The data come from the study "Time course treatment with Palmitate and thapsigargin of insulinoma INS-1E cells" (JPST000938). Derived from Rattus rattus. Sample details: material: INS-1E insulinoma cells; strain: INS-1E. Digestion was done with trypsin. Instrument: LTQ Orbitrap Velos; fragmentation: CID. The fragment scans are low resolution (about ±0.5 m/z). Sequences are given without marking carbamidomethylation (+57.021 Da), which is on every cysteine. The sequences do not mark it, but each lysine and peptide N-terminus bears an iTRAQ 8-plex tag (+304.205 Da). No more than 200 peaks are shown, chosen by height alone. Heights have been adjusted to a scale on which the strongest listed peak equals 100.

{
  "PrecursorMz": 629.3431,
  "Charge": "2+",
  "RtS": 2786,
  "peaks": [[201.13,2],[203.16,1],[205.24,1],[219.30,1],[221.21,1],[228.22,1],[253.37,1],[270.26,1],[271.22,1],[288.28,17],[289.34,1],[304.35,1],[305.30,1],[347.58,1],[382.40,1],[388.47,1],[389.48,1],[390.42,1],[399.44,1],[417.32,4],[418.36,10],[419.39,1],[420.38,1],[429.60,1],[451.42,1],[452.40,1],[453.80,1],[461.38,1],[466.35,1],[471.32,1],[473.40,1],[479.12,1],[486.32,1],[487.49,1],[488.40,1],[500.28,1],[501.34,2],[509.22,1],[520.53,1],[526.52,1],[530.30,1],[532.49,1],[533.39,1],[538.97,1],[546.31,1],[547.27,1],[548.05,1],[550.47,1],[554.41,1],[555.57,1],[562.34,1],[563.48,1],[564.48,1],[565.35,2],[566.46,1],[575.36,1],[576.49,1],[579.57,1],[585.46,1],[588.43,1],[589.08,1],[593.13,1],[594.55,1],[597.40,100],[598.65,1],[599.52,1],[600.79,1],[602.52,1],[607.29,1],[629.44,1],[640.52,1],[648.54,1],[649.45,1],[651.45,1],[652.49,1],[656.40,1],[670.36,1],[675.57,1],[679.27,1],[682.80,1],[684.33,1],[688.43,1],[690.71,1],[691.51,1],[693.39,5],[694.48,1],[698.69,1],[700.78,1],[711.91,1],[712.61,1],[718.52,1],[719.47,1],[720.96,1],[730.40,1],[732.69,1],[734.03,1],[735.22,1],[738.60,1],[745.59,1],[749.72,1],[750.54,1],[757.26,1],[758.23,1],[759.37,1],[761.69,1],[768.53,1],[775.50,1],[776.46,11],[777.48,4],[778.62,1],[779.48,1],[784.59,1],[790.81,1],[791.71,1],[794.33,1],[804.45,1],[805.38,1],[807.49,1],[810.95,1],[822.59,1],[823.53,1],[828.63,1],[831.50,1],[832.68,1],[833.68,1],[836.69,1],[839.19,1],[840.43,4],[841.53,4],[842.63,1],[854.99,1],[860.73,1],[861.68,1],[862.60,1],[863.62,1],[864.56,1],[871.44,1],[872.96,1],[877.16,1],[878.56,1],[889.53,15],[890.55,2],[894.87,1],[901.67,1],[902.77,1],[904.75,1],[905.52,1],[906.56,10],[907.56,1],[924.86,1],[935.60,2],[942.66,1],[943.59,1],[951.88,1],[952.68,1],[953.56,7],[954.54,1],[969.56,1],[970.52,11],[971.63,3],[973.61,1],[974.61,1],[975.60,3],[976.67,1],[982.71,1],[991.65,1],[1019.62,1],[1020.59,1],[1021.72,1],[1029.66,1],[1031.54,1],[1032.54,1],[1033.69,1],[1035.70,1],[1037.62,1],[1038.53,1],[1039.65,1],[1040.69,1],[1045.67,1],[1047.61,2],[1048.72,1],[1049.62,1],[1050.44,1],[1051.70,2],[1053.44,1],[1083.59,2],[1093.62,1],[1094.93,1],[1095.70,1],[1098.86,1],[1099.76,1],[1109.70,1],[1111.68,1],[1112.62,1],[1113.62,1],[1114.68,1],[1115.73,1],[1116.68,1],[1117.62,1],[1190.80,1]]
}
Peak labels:
288.28 → y2 +LR
417.32 → y3 +E
693.39 → y5 +FE
840.43 → y6 +M(ox)
418.36 → b1 +L
565.35 → b2 +M(ox)
970.52 → b5 +FEE
953.56 → b5-NH3
419.39 → b1 isotope
566.46 → b2 isotope
694.48 → y5 isotope
954.54 → b5-NH3 isotope
971.63 → b5 isotope
Putative peptide: LM(ox)FEELR, probability 0.99
Molecular formula: C49[13C]7H92N13[15N]O16S | Theoretical neutral mass: 1256.6742 Da | Error: -2.0 ppm | Explained intensity: 20% | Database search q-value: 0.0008 | Protein: RNA-splicing ligase RtcB homolog (Rtcb, Q6AYT3)